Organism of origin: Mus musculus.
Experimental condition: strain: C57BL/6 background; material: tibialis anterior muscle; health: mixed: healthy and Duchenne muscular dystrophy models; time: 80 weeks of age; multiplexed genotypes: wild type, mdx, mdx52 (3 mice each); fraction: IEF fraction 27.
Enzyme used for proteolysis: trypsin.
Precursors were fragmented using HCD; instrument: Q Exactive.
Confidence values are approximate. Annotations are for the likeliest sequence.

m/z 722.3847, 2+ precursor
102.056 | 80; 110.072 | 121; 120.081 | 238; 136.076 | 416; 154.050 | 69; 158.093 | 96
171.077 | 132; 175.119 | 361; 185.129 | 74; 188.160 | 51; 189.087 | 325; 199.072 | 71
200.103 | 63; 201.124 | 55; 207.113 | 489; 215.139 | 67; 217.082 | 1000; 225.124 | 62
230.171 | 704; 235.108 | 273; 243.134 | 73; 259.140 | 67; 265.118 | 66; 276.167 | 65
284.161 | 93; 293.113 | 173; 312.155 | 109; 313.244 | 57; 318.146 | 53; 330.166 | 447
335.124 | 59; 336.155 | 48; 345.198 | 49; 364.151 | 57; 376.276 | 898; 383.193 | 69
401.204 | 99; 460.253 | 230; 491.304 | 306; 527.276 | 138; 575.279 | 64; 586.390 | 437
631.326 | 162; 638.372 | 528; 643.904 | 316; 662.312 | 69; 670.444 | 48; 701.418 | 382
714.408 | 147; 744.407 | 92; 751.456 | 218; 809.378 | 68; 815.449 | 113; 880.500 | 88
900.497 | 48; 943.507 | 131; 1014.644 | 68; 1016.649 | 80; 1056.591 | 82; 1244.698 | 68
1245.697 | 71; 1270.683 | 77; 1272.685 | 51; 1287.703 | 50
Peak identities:
y1 376.276
y2 491.304
y3 638.372
y4 751.456
y5 880.500
b2 217.082
b3 330.166
b4 401.204
b2-18 199.072
b3-18 312.155
b4-18 383.193
a2 189.087
int. LA 185.129
int. AY-28 207.113
int. EL-28 215.139
int. EL-18 225.124
int. AY 235.108
int. EL 243.134
int. YE-28 265.118
int. YE 293.113
int. AYE 364.151
imm. E 102.056
imm. F 120.081
imm. Y 136.076
tag ion 230.171
Peptide call: SELAYEIFDK(+229.16)
Confidence: 99%
Mods: a TMT 6/10/11-plex tag on K10
Calculated mass: 1442.7496 Da
Explained intensity: 61%
Backbone bonds with an ion: 8 of 9
Protein: Myomesin 2 (Myom2, Q14BI5)
Location: 1020-1029
Organism: Mus musculus
Precursor neutral mass: 1442.755 Da